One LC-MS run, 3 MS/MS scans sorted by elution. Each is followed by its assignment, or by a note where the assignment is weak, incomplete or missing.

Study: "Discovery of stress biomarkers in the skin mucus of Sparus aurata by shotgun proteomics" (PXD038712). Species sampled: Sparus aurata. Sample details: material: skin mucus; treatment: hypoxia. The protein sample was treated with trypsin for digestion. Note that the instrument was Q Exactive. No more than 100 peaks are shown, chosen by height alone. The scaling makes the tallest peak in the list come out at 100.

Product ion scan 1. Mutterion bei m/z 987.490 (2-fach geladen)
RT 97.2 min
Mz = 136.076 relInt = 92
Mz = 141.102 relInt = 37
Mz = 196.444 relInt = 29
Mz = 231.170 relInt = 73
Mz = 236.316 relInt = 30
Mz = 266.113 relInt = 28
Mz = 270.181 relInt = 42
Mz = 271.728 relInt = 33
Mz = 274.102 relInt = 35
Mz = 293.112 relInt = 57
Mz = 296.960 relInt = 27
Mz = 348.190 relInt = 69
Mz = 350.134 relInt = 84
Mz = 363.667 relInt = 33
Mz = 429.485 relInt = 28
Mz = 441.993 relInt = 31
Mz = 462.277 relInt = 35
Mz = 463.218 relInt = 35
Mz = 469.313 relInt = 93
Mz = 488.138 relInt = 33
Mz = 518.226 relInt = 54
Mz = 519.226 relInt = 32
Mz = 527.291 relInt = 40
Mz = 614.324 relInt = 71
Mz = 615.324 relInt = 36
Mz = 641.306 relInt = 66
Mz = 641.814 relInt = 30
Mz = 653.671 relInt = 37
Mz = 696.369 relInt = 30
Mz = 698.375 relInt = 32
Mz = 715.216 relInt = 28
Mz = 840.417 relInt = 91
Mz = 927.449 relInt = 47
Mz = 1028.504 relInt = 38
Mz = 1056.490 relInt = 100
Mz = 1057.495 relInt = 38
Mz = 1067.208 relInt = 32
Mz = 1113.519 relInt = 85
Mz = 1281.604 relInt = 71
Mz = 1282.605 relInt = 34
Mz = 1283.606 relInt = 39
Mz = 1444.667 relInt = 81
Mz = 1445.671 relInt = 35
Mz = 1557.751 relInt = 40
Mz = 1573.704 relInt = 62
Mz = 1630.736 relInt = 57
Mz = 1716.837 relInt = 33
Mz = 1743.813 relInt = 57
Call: LQRESPESEGPAYEGLVL
ID confidence: 0.99
Not ruled out: none in contention
Matched intensity: 68%
Bond coverage: 11 of 17
Source protein: Vacuolar protein sorting-associated protein 35 (VPS35, A0A671U9A4)
Protein's organism: Sparus aurata
Assigned peaks:
  1056.490 b9
  136.076 immonium Y
  840.417 b7
  1113.519 b10
  350.134 internal YEG
  1444.667 b13
  231.170 y2
  1281.604 b12
  614.324 b5
  641.306 b12 2+
  1573.704 b14
  1630.736 b15
  1743.813 b16
  293.112 internal YE
  518.226 internal PAYEG
  927.449 b8
  270.181 internal GLV
  527.291 b4
  1283.606 b12 2nd isotope
  1028.504 a9
  1057.495 b9 isotope
  615.324 b5 isotope
  1445.671 b13 isotope
  274.102 internal SEG
  463.218 internal YEGL
  1282.605 b12 isotope
  519.226 internal PAYEG isotope
  641.814 b12 2+ isotope

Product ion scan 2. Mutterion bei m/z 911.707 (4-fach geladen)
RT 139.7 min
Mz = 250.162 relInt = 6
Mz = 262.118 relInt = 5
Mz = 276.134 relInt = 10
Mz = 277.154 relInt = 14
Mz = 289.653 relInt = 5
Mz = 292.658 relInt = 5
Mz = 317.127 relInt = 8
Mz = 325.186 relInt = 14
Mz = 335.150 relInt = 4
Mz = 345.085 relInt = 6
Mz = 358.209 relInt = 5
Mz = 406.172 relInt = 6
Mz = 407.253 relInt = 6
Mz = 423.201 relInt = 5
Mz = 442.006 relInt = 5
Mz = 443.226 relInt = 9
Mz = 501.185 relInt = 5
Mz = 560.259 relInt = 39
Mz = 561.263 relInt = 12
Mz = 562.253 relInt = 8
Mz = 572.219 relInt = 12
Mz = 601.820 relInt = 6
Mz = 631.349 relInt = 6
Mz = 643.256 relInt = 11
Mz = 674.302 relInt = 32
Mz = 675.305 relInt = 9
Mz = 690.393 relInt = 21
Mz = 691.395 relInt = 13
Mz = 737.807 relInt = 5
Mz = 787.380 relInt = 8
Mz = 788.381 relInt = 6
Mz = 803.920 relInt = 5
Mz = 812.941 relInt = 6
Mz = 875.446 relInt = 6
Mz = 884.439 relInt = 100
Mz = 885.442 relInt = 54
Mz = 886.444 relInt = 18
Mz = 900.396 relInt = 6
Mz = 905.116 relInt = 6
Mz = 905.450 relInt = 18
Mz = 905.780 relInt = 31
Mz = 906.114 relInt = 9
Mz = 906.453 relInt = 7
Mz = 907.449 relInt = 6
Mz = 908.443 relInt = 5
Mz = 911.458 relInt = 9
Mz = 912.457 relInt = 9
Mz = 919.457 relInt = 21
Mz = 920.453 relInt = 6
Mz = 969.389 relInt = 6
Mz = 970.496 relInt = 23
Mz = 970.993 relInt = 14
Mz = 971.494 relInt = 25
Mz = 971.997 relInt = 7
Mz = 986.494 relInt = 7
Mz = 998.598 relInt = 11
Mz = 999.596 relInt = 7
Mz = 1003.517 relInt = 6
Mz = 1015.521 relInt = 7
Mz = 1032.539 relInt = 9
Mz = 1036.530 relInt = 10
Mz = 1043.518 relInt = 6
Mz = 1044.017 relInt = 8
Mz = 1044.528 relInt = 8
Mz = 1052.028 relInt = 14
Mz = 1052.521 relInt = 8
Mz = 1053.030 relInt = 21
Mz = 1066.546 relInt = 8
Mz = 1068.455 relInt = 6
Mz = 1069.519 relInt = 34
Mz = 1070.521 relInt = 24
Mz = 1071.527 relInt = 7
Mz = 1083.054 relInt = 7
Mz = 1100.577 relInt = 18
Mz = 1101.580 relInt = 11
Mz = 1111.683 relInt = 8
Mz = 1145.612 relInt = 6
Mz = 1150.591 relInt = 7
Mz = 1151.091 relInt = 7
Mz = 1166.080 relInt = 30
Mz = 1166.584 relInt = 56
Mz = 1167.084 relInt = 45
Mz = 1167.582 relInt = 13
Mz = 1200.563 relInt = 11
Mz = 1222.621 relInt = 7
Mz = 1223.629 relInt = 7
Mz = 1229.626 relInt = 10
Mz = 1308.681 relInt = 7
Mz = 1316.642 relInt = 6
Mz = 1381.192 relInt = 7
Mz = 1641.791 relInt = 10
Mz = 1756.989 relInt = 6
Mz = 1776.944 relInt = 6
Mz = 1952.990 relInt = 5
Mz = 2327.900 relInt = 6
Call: VFNGSGKPIDRGPSVLAEDYLDIMGQPINPQC(cam)R
ID confidence: 0.90
Not ruled out: none in contention
Matched intensity: 58%
Bond coverage: 14 of 32
Source protein: Vacuolar proton pump subunit B (atp6v1ba, A0A671UUQ6)
Protein's organism: Sparus aurata
Assigned peaks:
  884.439 y7
  1166.584 b22 2+ isotope
  885.442 y7 isotope
  1167.084 b22 2+ 2nd isotope
  560.259 y4
  1069.519 y9
  674.302 y5
  1166.080 b22 2+
  971.494 b19 2+ 2nd isotope
  1070.521 y9 isotope
  970.496 b19 2+
  886.444 y7 2nd isotope
  1052.028 b20 2+
  970.993 b19 2+ isotope
  277.154 internal YL
  325.186 internal PIN
  1167.582 b22 2+ 3rd isotope
  561.263 y4 isotope
  1200.563 y10
  675.305 y5 isotope
  787.380 y6
  562.253 b6
  317.127 internal MGQ
  1052.521 b20 2+ isotope
  1044.017 b20-NH3 2+ isotope
  1308.681 b13-NH3
  1071.527 y9 2nd isotope
  1222.621 b23 2+
  1015.521 b10
  971.997 b19 2+ 3rd isotope
  406.172 internal FNGS
  1043.518 b20-NH3 2+
  1316.642 b25 2+
  788.381 y6 isotope
  812.941 b16 2+
  262.118 internal FN
  335.150 y2

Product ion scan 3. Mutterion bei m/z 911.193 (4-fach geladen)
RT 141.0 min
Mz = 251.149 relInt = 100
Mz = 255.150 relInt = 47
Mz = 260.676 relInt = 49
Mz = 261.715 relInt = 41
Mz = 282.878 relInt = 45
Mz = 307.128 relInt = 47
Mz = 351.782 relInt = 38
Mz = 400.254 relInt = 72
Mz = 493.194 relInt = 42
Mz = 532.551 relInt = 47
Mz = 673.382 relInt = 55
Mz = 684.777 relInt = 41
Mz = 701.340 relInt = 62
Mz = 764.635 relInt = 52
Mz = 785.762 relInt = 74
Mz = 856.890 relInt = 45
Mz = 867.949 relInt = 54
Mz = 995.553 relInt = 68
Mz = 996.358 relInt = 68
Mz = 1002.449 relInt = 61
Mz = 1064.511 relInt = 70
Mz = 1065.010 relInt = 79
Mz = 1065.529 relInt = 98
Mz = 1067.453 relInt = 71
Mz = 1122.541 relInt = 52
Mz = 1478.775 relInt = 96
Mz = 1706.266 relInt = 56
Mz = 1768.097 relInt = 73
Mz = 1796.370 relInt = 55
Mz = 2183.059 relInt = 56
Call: HLYTLDSGDTINALC(cam)FSPNRYWLC(cam)AATGPSIK
ID confidence: 0.60
Not ruled out: none in contention
Assigned peaks:
  251.149 b2
  1065.010 y18 2+ isotope
  1064.511 y18 2+
  701.340 b13 2+
  1002.449 b9
  673.382 y7